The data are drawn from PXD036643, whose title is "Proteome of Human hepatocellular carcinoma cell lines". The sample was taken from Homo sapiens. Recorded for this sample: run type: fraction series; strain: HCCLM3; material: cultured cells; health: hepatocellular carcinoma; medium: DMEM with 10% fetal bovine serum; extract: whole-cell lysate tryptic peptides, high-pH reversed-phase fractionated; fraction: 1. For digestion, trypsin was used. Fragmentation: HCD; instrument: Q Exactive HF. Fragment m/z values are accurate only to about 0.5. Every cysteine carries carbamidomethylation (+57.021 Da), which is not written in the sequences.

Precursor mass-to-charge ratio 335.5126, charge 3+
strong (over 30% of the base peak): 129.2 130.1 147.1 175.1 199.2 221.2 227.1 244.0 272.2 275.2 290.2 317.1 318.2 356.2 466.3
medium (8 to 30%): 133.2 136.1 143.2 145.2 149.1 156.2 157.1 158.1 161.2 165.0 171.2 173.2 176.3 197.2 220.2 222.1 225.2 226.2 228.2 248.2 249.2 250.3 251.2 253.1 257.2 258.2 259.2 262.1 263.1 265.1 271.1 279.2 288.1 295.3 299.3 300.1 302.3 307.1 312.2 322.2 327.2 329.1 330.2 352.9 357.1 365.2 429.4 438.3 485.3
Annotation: y1 at 147.1, y2 at 275.2, y8^2+ at 438.3
Call: EATVISEQK (0.40) / AGFAGDQIPK as its M+1 isotope (0.20)
The fragments do not clearly separate these candidates.
Measured neutral mass: 1003.516 Da